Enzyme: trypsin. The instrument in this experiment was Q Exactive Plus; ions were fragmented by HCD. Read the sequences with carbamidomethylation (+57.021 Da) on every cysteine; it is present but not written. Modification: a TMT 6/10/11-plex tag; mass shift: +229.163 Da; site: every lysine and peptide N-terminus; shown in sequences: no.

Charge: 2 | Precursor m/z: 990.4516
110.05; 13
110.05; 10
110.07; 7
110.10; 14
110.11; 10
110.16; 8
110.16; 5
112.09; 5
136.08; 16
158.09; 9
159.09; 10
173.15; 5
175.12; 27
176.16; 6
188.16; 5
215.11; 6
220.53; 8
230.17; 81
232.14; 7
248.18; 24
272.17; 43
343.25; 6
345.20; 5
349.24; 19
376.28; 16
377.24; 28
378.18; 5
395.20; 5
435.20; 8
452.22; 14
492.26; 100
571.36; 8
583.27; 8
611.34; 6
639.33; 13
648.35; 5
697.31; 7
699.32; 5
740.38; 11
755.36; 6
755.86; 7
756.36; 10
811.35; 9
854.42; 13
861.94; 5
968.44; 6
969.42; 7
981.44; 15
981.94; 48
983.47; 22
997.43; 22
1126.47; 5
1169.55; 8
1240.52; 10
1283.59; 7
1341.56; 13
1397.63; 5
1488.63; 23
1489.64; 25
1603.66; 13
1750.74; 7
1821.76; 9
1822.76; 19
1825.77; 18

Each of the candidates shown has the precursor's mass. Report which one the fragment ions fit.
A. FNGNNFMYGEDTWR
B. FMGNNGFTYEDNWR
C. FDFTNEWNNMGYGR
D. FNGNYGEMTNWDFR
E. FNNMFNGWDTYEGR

Answer: C

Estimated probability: 0.99
Fragment assignments: 112.09: immonium R-NH3 | 136.08: immonium Y | 158.09: y1-NH3 | 159.09: immonium W | 175.12: y1 | 215.11: y2-NH3 | 230.17: cleaved tag | 232.14: y2 | 349.24: a1 | 377.24: b1 | 378.18: y3-NH3 | 395.20: y3 | 435.20: y4-NH3 | 452.22: y4 | 492.26: b2 | 583.27: y5 | 611.34: a3 | 639.33: b3 | 697.31: y6 | 740.38: b4 | 811.35: y7 | 854.42: b5 | 981.44: prec-H2O²⁺ | 981.94: prec-NH3²⁺ | 983.47: b6 | 997.43: y8 | 1126.47: y9 | 1169.55: b7 | 1240.52: y10 | 1283.59: b8 | 1341.56: y11 | 1397.63: b9 | 1488.63: y12 | 1489.64: y12+i | 1603.66: y13